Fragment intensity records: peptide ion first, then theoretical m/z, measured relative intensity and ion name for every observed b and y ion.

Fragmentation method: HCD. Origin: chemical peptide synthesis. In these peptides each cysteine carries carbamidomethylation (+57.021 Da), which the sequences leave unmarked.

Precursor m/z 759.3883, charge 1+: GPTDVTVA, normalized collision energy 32
155.081 (15.0)[b2] 189.123 (4.0)[y2] 256.129 (23.0)[b3] 371.156 (100.0)[b4] 470.225 (49.0)[b5] 571.272 (31.0)[b6] 670.341 (10.0)[b7]

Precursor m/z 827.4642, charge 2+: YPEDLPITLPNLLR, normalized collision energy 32
175.119 (3.0)[y1] 261.123 (7.0)[b2] 390.166 (3.0)[b3] 505.193 (19.0)[b4] 518.829 (2.0)[y9 2+] 612.383 (15.0)[y5] 618.277 (7.0)[b5] 725.467 (6.0)[y6]
745.932 (2.0)[y13 2+] 826.515 (13.0)[y7] 939.599 (6.0)[y8] 1036.651 (100.0)[y9] 1149.735 (10.0)[y10] 1264.762 (8.0)[y11] 1393.805 (8.0)[y12] 1490.858 (1.0)[y13]

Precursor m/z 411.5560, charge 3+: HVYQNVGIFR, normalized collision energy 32
175.119 (28.0)[y1] 237.135 (27.0)[b2] 264.632 (3.0)[b4 2+] 322.187 (21.0)[y2] 400.198 (21.0)[b3] 435.271 (12.0)[y3] 492.293 (100.0)[y4] 528.257 (25.0)[b4]
591.361 (4.0)[y5] 642.299 (28.0)[b5] 705.404 (3.0)[y6]

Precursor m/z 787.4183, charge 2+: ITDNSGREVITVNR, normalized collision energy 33
175.119 (28.0)[y1] 215.139 (6.0)[b2] 289.162 (6.0)[y2] 388.230 (4.0)[y3] 489.278 (13.0)[y4] 522.301 (2.0)[y9 2+] 565.817 (8.0)[y10 2+] 602.362 (7.0)[y5]
622.839 (100.0)[y11 2+] 680.352 (7.0)[y12 2+] 701.430 (8.0)[y6] 730.876 (3.0)[y13 2+] 744.363 (5.0)[b7] 830.473 (10.0)[y7] 873.406 (4.0)[b8] 972.474 (7.0)[b9]
1085.559 (9.0)[b10] 1186.606 (6.0)[b11] 1285.675 (5.0)[b12] 1399.718 (17.0)[b13]

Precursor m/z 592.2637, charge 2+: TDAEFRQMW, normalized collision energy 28
205.097 (57.0)[y1] 217.082 (93.0)[b2] 288.119 (31.0)[b3] 336.138 (13.0)[y2] 417.162 (13.0)[b4] 424.698 (15.0)[b7 2+] 448.708 (1.0)[y6 2+] 464.196 (2.0)[y3]
484.226 (5.0)[y7 2+] 490.219 (2.0)[b8 2+] 564.230 (2.0)[b5] 620.297 (29.0)[y4] 720.331 (13.0)[b6] 767.366 (85.0)[y5] 848.390 (34.0)[b7] 896.408 (56.0)[y6]
967.445 (100.0)[y7] 979.430 (65.0)[b8] 1082.472 (19.0)[y8]

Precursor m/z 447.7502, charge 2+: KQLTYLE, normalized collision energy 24
148.060 (100.0)[y1] 257.161 (2.0)[b2] 261.145 (31.0)[y2] 370.245 (9.0)[b3] 374.224 (2.0)[b6 2+] 424.208 (3.0)[y3] 471.293 (8.0)[b4] 525.255 (3.0)[y4]
634.356 (85.0)[b5] 747.440 (63.0)[b6]

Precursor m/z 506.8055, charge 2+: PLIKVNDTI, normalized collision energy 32
132.102 (52.0)[y1] 211.144 (100.0)[b2] 233.150 (31.0)[y2] 324.228 (25.0)[b3] 333.221 (7.0)[b6 2+] 348.177 (2.0)[y3] 390.734 (29.0)[b7 2+] 401.737 (2.0)[y7 2+]
441.258 (26.0)[b8 2+] 452.323 (13.0)[b4] 462.219 (4.0)[y4] 551.392 (15.0)[b5] 561.288 (7.0)[y5] 665.434 (18.0)[b6] 689.383 (37.0)[y6] 780.461 (31.0)[b7]
802.467 (77.0)[y7] 881.509 (28.0)[b8] 915.551 (33.0)[y8]

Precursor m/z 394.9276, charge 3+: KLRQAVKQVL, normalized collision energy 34
132.102 (100.0)[y1] 199.647 (2.0)[b3 2+] 231.170 (26.5)[y2] 299.195 (6.1)[b5 2+] 348.729 (28.6)[b6 2+] 398.287 (2.0)[b3] 412.777 (69.4)[b7 2+] 471.298 (8.2)[y8 2+]
476.806 (63.3)[b8 2+] 487.324 (4.1)[y4] 526.346 (18.4)[b4] 527.840 (16.3)[y9 2+] 597.383 (4.1)[b5] 696.452 (36.7)[b6] 824.547 (14.3)[b7]

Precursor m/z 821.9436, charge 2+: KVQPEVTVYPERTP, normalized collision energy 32
116.071 (2.0)[y1] 228.171 (6.0)[b2] 356.229 (37.0)[b3] 373.219 (8.0)[y3] 502.262 (2.0)[y4] 599.315 (31.0)[y5] 644.333 (4.0)[y11 2+] 681.393 (4.0)[b6]
708.362 (2.0)[y12 2+] 713.888 (3.0)[b12 2+] 762.378 (26.0)[y6] 764.412 (3.0)[b13 2+] 782.441 (2.0)[b7] 861.446 (11.0)[y7] 881.509 (3.0)[b8] 962.494 (28.0)[y8]
1044.572 (3.0)[b9] 1061.563 (12.0)[y9] 1190.605 (11.0)[y10] 1287.658 (100.0)[y11] 1415.717 (9.0)[y12] 1514.785 (6.0)[y13]

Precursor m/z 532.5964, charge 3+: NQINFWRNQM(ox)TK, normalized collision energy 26
147.113 (1.0)[y1] 243.109 (25.0)[b2] 248.160 (1.0)[y2] 356.193 (5.0)[b3] 397.203 (5.0)[y6 2+] 490.243 (11.0)[y7 2+] 523.254 (1.0)[y4] 563.777 (13.0)[y8 2+]
620.798 (70.0)[y9 2+] 637.297 (2.0)[y5] 677.340 (100.0)[y10 2+] 741.370 (8.0)[y11 2+]

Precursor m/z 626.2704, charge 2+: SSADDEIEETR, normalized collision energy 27
175.071 (51.0)[b2] 175.119 (16.0)[y1] 246.108 (8.0)[b3] 276.167 (28.0)[y2] 361.135 (21.0)[b4] 405.209 (26.0)[y3] 476.162 (11.0)[b5] 503.720 (3.0)[y8 2+]
534.252 (94.0)[y4] 539.238 (12.0)[y9 2+] 582.754 (7.0)[y10 2+] 605.205 (13.0)[b6] 647.336 (81.0)[y5] 718.289 (5.0)[b7] 776.378 (44.0)[y6] 847.332 (3.0)[b8]
891.405 (65.0)[y7] 1006.432 (100.0)[y8] 1077.469 (74.0)[y9] 1164.501 (4.0)[y10]

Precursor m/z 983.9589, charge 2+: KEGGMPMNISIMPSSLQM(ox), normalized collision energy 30
166.053 (20.0)[y1] 258.145 (2.0)[b2] 294.112 (47.0)[y2] 315.166 (2.0)[b3] 407.196 (12.0)[y3] 494.228 (8.0)[y4] 503.228 (25.0)[b5] 523.244 (2.0)[b10 2+]
579.786 (2.0)[b11 2+] 581.260 (4.0)[y5] 600.281 (2.0)[b6] 645.306 (5.0)[b12 2+] 678.313 (100.0)[y6] 731.321 (8.0)[b7] 809.353 (38.0)[y7] 837.407 (1.0)[b16 2+]
845.364 (8.0)[b8] 901.436 (3.0)[b17 2+] 922.437 (2.0)[y8] 958.448 (32.0)[b9] 1009.469 (5.0)[y9] 1045.480 (9.0)[b10] 1122.553 (2.0)[y10] 1158.565 (29.0)[b11]
1289.605 (45.0)[b12] 1464.690 (2.0)[y13] 1473.690 (2.0)[b14]

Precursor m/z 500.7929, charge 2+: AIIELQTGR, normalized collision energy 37
175.119 (10.0)[y1] 185.128 (44.0)[b2] 232.140 (6.0)[y2] 287.669 (2.0)[y5 2+] 298.213 (7.0)[b3] 333.188 (16.0)[y3] 427.255 (4.0)[b4] 461.247 (29.0)[y4]
574.331 (84.0)[y5] 703.373 (98.0)[y6] 816.457 (100.0)[y7]

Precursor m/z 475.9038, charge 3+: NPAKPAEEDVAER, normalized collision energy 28
175.119 (9.0)[y1] 188.103 (2.0)[y3 2+] 212.103 (7.0)[b2] 237.637 (9.0)[y4 2+] 283.140 (2.0)[b3] 295.151 (3.0)[y5 2+] 304.162 (19.0)[y2] 359.672 (3.0)[y6 2+]
375.199 (100.0)[y3] 411.235 (1.0)[b4] 419.209 (1.0)[b8 2+] 474.267 (36.0)[y4] 476.722 (5.0)[b9 2+] 508.238 (33.0)[y9 2+] 572.286 (17.0)[y10 2+] 589.294 (53.0)[y5]
607.804 (15.0)[y11 2+] 656.331 (19.0)[y12 2+] 708.367 (2.0)[b7] 718.337 (24.0)[y6] 847.379 (5.0)[y7] 918.416 (5.0)[y8] 952.437 (4.0)[b9] 1015.469 (18.0)[y9]